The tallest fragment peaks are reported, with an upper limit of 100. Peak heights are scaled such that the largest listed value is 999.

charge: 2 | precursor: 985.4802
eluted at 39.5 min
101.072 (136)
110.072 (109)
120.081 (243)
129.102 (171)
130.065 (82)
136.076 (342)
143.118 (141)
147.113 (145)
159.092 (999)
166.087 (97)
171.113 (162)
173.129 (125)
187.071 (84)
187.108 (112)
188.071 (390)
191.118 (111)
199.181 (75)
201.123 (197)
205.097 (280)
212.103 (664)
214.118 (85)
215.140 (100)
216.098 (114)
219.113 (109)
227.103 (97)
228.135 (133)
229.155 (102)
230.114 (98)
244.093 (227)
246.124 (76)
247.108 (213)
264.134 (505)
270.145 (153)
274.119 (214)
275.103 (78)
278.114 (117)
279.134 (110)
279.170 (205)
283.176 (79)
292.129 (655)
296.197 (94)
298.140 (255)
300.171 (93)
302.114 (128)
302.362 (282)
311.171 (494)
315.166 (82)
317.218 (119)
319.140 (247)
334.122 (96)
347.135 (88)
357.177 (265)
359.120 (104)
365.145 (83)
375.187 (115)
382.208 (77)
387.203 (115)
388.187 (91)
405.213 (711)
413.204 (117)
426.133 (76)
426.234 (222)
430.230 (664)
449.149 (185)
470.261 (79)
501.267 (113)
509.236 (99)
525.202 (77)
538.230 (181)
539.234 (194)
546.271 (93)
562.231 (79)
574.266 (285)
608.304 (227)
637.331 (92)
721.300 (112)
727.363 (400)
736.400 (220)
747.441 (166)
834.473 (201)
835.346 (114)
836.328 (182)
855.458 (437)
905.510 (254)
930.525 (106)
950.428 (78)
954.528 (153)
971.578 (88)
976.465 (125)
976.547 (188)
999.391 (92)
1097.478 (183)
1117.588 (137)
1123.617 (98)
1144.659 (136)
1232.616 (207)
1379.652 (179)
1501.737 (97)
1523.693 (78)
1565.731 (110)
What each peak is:
- y4, 430.23
- y5 +A, 501.27
- y7 +PE, 727.36
- y8 +K, 855.46
- y9 +V, 954.53
- y10 +Y, 1117.59
- y11 +D, 1232.62
- y12 +M[Oxidation], 1379.65
- y13 +W, 1565.73
- b2 +QY, 292.13
- b3 +L, 405.21
- y2-18, 201.12
- y3-18, 315.17
- y4-17, 413.20
- y11-17(2+), 608.30
- y13-64, 1501.74
- b2-18, 274.12
- b2-17, 275.10
- b3-18, 387.20
- b3-17, 388.19
- b4-17, 574.27
- b5-17, 721.30
- b6-18, 835.35
- b6-17, 836.33
- b7-17, 999.39
- b8-18, 1097.48
- b12-17, 1523.69
- a1, 101.07
- a2, 264.13
- precursor-18(2+), 976.47
- internal PN, 212.10
- internal NV, 214.12
- internal PE, 227.10
- internal PEA, 298.14
- internal LW, 300.17
- internal PNV, 311.17
- internal WM[Oxidation], 334.12
- internal APNV, 382.21
- internal M[Oxidation]DY, 426.13
- internal KPEA, 426.23
- internal WM[Oxidation]D, 449.15
- internal PEAPN, 509.24
- internal M[Oxidation]DYV, 525.20
- internal LWM[Oxidation]D, 562.23
- immonium Y, 136.08
- immonium W, 159.09
Proposed peptide: QYLWM[Oxidation]DYVKPEAPNVT [probable, 90%]
Mods: oxidation on M5; Formula: C91H132N20O27S; Theoretical neutral mass: 1968.9292 Da; Explained intensity: 58%; Source protein: DotC (dotC, A0A128XJK1); Residues: 149-164; Taxon: Legionella pneumophila

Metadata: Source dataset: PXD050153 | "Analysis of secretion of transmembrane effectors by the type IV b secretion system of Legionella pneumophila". The specimen is from Legionella pneumophila. Enzyme: trypsin. These are HCD spectra acquired on Q Exactive.